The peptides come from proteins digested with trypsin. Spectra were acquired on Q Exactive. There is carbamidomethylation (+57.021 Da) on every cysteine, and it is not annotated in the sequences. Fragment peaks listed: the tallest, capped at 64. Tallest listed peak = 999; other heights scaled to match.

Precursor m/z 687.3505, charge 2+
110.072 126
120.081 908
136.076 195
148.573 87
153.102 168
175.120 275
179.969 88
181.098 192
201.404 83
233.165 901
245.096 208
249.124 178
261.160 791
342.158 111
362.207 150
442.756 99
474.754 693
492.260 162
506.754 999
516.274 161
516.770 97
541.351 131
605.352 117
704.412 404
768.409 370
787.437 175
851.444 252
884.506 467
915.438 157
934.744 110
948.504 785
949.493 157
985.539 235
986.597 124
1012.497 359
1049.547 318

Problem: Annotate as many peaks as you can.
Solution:
  175.12 y1 +R
  492.26 y4 +M[Oxidation]VA
  605.35 y5 +L
  768.41 y6 +Y
  915.44 y7 +M[Oxidation]
  1012.50 y8 +P
  506.75 y8(2+)
  261.16 b2 +LF
  362.21 b3 +T
  704.41 y6-CH4SO
  851.44 y7-CH4SO
  948.50 y8-CH4SO
  474.75 y8-CH4SO(2+)
  1049.55 y9-CH4SO
  233.17 a2
  245.10 PM[Oxidation] internal
  249.12 FT internal
  120.08 imm F
  136.08 imm Y

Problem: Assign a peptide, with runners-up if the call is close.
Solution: LFTPM[Oxidation]YLM[Oxidation]VAR
Confidence: almost certain
Alternatives: nothing close

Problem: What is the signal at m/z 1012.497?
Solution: You are looking at y8 at m/z 1012.497, which corresponds to the last 8 residues (PMYLMVAR), charge 1+.

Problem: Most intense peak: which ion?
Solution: It is y8(2+) at m/z 506.754: the last 8 residues (PMYLMVAR), charge 2+.

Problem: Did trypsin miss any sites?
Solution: No site was missed.

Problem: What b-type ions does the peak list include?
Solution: b2 and b3.